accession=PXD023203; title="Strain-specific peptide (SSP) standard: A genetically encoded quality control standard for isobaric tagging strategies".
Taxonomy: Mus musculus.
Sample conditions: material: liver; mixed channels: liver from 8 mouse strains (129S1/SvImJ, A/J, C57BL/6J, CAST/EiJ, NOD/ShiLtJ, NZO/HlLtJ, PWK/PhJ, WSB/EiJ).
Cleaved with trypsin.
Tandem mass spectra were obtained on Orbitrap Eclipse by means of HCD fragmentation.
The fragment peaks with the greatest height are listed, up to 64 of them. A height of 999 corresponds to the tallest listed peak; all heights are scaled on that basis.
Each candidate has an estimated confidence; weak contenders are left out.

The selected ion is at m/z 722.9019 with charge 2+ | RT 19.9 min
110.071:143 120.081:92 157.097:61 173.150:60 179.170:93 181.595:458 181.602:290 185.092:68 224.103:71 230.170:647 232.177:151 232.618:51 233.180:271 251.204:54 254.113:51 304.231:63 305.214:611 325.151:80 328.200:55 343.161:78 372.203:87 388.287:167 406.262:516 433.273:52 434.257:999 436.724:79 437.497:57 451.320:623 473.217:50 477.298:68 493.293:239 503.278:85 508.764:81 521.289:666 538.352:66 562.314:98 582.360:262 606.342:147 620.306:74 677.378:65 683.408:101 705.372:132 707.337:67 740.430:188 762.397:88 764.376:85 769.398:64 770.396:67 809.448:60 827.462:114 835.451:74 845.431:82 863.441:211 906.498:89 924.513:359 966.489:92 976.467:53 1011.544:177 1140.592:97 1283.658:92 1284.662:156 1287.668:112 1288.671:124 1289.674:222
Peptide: [TMTpro]-ESPSGTMK[TMTpro]
P(correct): 0.99
Chemical formula: C49[13C]14H107N11[15N]4O20S | Theoretical neutral mass: 1443.7889 Da | Precursor mass error: +0.3 ppm | Matched intensity: 55% | From protein: Acylamino-acid-releasing enzyme (Apeh, Q8R146) | Position in protein: 96-103 | Protein's organism: Mus musculus | Neutral mass: 1443.789 Da | Order not shown by the fragments: none
Ion assignments: 157.097 SP-CO internal, 185.092 SP internal, 305.214 whole tag, 343.161 PSGT internal, 406.262 a(1), 434.257 b(1), 451.320 y(1), 493.293 a(2), 503.278 b(2)-H2O, 521.289 b(2), 582.360 y(2), 677.378 a(4), 683.408 y(3), 705.372 b(4), 740.430 y(4), 762.397 b(5), 809.448 y(5)-H2O, 827.462 y(5), 835.451 a(6), 845.431 b(6)-H2O, 863.441 b(6), 906.498 y(6)-H2O, 924.513 y(6), 976.467 b(7)-H2O, 1011.544 y(7)